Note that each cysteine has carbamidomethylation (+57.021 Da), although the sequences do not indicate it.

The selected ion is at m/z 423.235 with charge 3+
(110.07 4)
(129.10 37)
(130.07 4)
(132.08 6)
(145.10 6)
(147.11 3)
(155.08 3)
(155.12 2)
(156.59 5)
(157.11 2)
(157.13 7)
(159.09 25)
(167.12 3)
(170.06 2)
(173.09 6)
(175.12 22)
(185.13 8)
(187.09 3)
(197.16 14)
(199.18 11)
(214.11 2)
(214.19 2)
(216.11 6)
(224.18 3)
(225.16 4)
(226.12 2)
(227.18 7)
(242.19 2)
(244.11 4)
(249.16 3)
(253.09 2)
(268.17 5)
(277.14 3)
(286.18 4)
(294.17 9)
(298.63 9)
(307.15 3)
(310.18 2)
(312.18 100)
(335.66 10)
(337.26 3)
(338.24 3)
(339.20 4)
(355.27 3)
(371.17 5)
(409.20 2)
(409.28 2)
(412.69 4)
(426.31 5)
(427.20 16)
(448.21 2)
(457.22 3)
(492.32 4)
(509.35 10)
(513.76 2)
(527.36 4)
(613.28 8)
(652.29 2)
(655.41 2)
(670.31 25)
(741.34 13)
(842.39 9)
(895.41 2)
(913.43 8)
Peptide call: KILATAGWDHR
Estimated confidence: secure
Mods: none | Explained intensity: 81% | From protein: Guanine nucleotide-binding protein subunit beta-like protein 1 (GNB1L, Q9BYB4) | Species: Homo sapiens | Stretches of unproven order: K1-I2
Peak identities:
ion	m/z
y2	312.18
y5	670.31
imm. W	159.09
y1	175.12
y3	427.20
y6	741.34
internal IL-28	199.18
y5^2+	335.66
b5-18	509.35
y2-18	294.17
y4-17^2+	298.63
y7	842.39
y8	913.43
internal LA	185.13
y4	613.28
internal LA-28	157.13
internal IL	227.18
internal AT-28	145.10
internal GW-28	216.11
internal AT	173.09
internal LAT-18	268.17
y6^2+	371.17
y2^2+	156.59
b4	426.31
internal GW	244.11
internal LAT	286.18
b2-17	225.16
imm. H	110.07
b5	527.36
y7-18^2+	412.69
y4^2+	307.15
y8^2+	457.22
b3-17	338.24
internal AT-18	155.08
b2-18	224.18
b3-18	337.26
b3	355.27
y3^2+	214.11
y5-18	652.29
y3-18	409.20
a2	214.19
y1-18	157.11
y8-18^2+	448.21
b7	655.41
y8-18	895.41
b2	242.19
b4-17	409.28
y9^2+	513.76
internal DH	253.09

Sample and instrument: Source organism: Homo sapiens. Proteins were subjected to digestion with trypsin. Method used for fragmentation: HCD.